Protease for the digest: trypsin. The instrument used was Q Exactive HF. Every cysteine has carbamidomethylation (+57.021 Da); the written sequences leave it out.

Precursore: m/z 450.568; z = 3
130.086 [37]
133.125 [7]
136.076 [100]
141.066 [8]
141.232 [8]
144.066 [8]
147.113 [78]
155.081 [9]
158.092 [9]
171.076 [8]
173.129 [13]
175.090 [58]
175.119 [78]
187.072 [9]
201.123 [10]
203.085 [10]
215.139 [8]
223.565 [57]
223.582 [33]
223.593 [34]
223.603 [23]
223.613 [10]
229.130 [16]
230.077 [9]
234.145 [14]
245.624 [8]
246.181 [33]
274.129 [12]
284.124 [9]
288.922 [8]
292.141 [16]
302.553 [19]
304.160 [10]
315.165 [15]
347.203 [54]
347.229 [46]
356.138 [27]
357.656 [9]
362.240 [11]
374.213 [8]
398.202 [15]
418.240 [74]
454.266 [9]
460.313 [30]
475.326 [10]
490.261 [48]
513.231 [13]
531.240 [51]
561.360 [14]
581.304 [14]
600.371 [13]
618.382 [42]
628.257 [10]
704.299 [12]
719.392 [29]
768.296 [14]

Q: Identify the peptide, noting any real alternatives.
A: KADTDNSGTLTVK
Conf.: 99%

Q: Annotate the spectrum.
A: 130.086 -> y1-NH3, 147.113 -> y1, 246.181 -> y2, 315.165 -> b3, 347.229 -> y3, 357.656 -> b7-H2O++, 398.202 -> b4-H2O, 460.313 -> y4, 513.231 -> b5-H2O, 531.240 -> b5, 561.360 -> y5, 600.371 -> y6-H2O, 618.382 -> y6, 628.257 -> b6-NH3
Probably mixed in: M(ox)AHPEGEYATAR (3+), giving 175.119 -> y1, 347.203 -> y3, 356.138 -> b3, 418.240 -> y4, 581.304 -> y5, 768.296 -> b7